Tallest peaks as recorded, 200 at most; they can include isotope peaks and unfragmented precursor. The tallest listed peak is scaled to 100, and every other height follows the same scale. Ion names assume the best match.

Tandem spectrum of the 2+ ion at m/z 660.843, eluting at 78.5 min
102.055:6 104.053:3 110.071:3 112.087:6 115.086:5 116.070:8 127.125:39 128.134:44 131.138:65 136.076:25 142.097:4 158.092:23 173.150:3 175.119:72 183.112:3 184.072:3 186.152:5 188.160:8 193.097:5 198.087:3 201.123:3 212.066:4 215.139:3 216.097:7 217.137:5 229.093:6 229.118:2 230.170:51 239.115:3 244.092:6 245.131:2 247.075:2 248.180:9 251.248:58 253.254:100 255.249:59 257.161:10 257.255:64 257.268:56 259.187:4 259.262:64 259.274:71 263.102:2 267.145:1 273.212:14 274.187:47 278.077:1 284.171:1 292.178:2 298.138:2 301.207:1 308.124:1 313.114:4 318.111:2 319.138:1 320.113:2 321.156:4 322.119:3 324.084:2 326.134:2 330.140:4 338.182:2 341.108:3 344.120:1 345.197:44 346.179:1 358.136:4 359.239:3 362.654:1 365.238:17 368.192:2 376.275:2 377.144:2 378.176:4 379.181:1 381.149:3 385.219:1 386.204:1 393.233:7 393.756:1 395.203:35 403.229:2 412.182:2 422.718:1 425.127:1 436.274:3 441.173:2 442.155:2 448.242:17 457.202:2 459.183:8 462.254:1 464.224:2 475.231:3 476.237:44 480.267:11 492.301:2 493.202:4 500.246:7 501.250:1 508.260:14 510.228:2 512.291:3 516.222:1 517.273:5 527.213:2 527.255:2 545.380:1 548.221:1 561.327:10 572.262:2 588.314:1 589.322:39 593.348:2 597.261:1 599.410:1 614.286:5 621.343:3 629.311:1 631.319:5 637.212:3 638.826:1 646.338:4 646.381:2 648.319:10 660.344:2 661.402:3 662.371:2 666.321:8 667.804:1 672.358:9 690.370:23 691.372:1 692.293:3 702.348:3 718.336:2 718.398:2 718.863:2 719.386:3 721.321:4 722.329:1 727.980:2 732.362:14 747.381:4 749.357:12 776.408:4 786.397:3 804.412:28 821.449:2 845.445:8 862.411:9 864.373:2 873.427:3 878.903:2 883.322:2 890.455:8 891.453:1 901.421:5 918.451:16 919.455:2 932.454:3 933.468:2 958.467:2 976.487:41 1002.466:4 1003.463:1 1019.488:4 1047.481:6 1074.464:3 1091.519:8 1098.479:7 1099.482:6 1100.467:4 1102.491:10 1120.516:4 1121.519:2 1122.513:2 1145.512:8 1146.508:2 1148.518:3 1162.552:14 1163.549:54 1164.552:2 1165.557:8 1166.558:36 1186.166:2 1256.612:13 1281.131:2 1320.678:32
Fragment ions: 175.119 [y1], 274.187 [y2], 403.229 [y3], 517.273 [y4], 631.319 [y5], 732.362 [y6], 845.445 [y7], 976.487 [y8], 345.197 [b1], 476.237 [b2], 589.322 [b3], 690.370 [b4], 804.412 [b5], 918.451 [b6], 158.092 [y1-NH3], 257.161 [y2-NH3], 385.219 [y3-H2O], 386.204 [y3-NH3], 500.246 [y4-NH3], 614.286 [y5-NH3], 672.358 [b4-H2O], 786.397 [b5-H2O], 901.421 [b6-NH3], 448.242 [a2], 561.327 [a3], 662.371 [a4], 890.455 [a6], 1320.678 [precursor], 330.140 [int TNN], 346.179 [int MIT], 358.136 [int NNE], 457.202 [int NNEV], 459.183 [int TNNE], 102.055 [imm(E)], 104.053 [imm(M)], 112.087 [imm(R-NH3)], 230.170 [tag ion], 127.125 [tag reporter], 128.134 [tag reporter], 131.138 [tag reporter], 501.250 [y4-NH3 iso1], 691.372 [b4 iso1], 891.453 [a6 iso1], 919.455 [b6 iso1]
Peptide call: (tmt)-DMITNNEVR, probability 0.99
Modifications: a TMT 6/10/11-plex tag on the N-terminus | Elemental formula: C51[13C]4H94N15[15N]O19S | Calculated monoisotopic mass: 1319.6706 Da | Intensity explained: 41% | From protein: DNA replication licensing factor MCM3 (MGAL_10B042590, A0A8B6H8E4) | Protein positions: 35-43 | Order taken from the database: none

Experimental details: Sample from Mytilus galloprovincialis. The enzyme used for digestion was trypsin. MS used: LTQ Orbitrap Elite.